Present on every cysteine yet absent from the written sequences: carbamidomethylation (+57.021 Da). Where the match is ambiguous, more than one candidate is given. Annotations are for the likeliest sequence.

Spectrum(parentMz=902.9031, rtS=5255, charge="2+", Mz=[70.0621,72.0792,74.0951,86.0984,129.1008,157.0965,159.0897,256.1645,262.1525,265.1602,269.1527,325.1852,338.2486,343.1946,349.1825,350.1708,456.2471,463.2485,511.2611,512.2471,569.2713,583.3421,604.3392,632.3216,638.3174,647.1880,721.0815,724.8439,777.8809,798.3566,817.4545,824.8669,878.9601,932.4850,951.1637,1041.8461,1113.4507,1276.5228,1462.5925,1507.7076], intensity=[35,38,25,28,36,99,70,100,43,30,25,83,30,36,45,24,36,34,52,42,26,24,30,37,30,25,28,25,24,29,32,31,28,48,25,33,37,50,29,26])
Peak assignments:
  262.15 y2
  349.18 y3
  512.25 y4
  569.27 y5
  1113.45 y9
  1276.52 y10
  1462.59 y11
  824.87 y13^2+
  157.10 b1
  256.16 b2
  343.19 b3
  325.19 b3-H2O
  511.26 b4-H2O
  129.10 a1
  72.08 imm(V)
  86.10 imm(L/I)
  159.09 imm(W)
Interpretation: [Carbamyl]-LVSWYDNEWGYSSR (prob. 90%)
Mods: carbamylation on the N-terminus | Explained intensity: 55% | Bonds covered: 9 of 13 | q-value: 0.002 | Observed mass: 1803.792 Da

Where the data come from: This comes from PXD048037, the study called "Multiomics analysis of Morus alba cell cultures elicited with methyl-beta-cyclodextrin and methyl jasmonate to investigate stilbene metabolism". Origin (species): Morus alba. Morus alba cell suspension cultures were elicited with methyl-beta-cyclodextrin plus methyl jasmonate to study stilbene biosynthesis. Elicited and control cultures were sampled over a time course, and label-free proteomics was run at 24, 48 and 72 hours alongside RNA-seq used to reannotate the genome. Sample details: material: suspension culture cells; extract: total protein, phenol extraction, tryptic digest; time: 72 h. Proteins were digested with trypsin. How were the spectra acquired? On 6550 iFunnel Q-TOF LC/MS, using CID.